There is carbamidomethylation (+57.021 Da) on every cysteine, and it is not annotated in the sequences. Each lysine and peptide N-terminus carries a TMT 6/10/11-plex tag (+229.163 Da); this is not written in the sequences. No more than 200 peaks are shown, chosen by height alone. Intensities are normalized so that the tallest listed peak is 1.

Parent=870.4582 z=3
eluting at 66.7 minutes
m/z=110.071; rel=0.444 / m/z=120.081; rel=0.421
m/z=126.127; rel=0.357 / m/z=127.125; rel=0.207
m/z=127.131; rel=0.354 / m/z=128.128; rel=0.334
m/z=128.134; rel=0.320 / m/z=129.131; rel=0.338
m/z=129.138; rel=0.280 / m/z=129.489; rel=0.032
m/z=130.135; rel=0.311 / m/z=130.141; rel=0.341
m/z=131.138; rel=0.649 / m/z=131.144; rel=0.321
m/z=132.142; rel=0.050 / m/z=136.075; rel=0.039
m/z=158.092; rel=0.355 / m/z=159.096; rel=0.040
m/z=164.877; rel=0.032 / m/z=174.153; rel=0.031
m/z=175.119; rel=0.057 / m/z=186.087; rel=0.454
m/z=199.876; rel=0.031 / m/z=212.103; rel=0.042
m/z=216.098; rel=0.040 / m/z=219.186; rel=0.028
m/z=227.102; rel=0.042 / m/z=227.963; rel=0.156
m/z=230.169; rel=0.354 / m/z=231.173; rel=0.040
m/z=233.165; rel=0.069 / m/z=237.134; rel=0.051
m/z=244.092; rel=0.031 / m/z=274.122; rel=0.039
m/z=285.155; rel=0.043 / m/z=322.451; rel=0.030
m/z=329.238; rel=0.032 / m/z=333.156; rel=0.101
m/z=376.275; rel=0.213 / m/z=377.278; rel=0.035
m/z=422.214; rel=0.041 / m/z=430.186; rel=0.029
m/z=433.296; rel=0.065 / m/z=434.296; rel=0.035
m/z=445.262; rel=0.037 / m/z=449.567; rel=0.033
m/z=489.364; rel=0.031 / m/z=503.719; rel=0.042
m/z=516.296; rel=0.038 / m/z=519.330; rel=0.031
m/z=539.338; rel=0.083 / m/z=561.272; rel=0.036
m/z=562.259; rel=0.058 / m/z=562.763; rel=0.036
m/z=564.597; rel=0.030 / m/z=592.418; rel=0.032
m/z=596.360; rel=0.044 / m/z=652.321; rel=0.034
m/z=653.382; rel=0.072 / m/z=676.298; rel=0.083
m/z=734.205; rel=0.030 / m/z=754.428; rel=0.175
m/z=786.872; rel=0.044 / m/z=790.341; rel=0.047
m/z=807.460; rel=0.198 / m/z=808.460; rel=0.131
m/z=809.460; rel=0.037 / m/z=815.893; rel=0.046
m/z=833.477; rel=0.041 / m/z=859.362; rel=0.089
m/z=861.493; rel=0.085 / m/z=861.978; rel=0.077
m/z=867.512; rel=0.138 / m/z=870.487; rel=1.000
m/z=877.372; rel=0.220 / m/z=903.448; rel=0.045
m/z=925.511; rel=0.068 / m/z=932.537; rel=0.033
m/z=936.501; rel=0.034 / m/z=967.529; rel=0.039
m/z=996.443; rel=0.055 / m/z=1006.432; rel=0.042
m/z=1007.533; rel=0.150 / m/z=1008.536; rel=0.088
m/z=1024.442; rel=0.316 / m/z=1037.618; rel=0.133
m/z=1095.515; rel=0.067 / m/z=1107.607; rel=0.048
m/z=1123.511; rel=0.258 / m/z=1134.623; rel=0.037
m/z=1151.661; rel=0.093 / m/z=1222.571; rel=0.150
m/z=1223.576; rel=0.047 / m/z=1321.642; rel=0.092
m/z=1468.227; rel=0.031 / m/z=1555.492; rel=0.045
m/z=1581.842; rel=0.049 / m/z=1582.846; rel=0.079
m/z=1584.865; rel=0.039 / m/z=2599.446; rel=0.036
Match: SDEDNSFVVVHNGIITNYK [secure]
Modified residues: only the fixed ones
Calculated mass: 2608.3539 Da
Precursor mass error: -0.4 ppm
Backbone bonds with an ion: 15 of 18
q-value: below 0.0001
From protein: glutamine--fructose-6-phosphate transaminase (isomerizing) (Gfat2, Q9VAW3)
Species: Drosophila melanogaster
Observed mass: 2608.353 Da
Residues whose order the peaks leave open: S1-E3, G13-I14
Labelled peaks:
131.138,reporter ion
110.071,imm H
120.081,imm F
126.127,reporter ion
127.131,reporter ion
230.169,intact tag
130.141,reporter ion
129.131,reporter ion
128.128,reporter ion
131.144,reporter ion
128.134,reporter ion
1024.442,b7+
130.135,reporter ion
129.138,reporter ion
1123.511,b8+
877.372,b6+
376.275,y1+
127.125,reporter ion
754.428,y4+
1222.571,b9+
867.512,y5+
1037.618,y7+
1151.661,y8+
1321.642,b10+
859.362,b6-H2O+
676.298,b4+
539.338,y2+
653.382,y3+
1095.515,a8+
996.443,a7+
237.134,int(VH)
132.142,reporter ion isotope
790.341,b5+
1223.576,b9+ isotope
786.872,b12++
285.155,int(NGI)
1006.432,b7-H2O+
422.214,int(HNGI)
231.173,intact tag isotope
216.098,int(TN)
967.529,y15++
136.075,imm Y
561.272,b3+
377.278,y1+ isotope

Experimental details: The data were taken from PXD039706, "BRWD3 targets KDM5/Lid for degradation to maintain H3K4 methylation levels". Organism(s): Drosophila melanogaster. Conditions of this sample: material: embryos; time: 18-24 h after egg laying; extract: anti-HA immunoprecipitation; mixed conditions: BRWD3-HA IP and Oregon-R control IP, 3 replicates each. Protease used: trypsin. The instrument in this experiment was Orbitrap Fusion; ions were fragmented by HCD.